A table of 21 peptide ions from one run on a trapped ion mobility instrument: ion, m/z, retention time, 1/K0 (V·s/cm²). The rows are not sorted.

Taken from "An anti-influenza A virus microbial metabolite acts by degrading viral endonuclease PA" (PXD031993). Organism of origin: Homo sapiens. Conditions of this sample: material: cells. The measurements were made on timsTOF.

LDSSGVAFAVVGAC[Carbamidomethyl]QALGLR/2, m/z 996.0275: 81.7 min, 1/K0 1.185
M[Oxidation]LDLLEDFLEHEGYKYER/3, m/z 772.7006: 79.5 min, 1/K0 1.009
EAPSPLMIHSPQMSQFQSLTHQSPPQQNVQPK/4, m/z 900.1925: 57.6 min, 1/K0 1.001
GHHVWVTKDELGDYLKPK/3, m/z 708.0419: 37.1 min, 1/K0 0.991
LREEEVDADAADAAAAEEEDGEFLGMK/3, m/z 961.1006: 59.0 min, 1/K0 1.163
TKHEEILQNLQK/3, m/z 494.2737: 18.6 min, 1/K0 0.805
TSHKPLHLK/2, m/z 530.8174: 6.7 min, 1/K0 0.879
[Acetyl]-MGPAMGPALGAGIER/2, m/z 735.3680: 51.0 min, 1/K0 1.022
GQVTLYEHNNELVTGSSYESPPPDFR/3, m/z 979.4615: 51.1 min, 1/K0 1.043
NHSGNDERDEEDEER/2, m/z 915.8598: 6.5 min, 1/K0 1.047
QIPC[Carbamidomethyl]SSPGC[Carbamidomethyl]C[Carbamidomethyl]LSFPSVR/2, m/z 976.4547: 55.0 min, 1/K0 1.150
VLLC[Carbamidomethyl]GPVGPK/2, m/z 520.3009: 36.6 min, 1/K0 0.863
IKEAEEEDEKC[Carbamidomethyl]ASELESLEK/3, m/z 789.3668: 31.9 min, 1/K0 0.985
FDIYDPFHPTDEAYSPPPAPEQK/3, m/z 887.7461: 67.6 min, 1/K0 0.978
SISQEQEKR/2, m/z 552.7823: 6.6 min, 1/K0 0.895
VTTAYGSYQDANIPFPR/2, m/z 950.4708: 56.6 min, 1/K0 1.151
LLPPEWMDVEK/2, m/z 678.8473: 64.1 min, 1/K0 0.967
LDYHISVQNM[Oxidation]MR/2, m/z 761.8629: 38.5 min, 1/K0 1.039
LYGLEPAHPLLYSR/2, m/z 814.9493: 53.3 min, 1/K0 1.104
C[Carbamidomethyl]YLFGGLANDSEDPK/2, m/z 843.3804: 55.3 min, 1/K0 1.106
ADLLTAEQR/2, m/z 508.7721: 24.6 min, 1/K0 0.870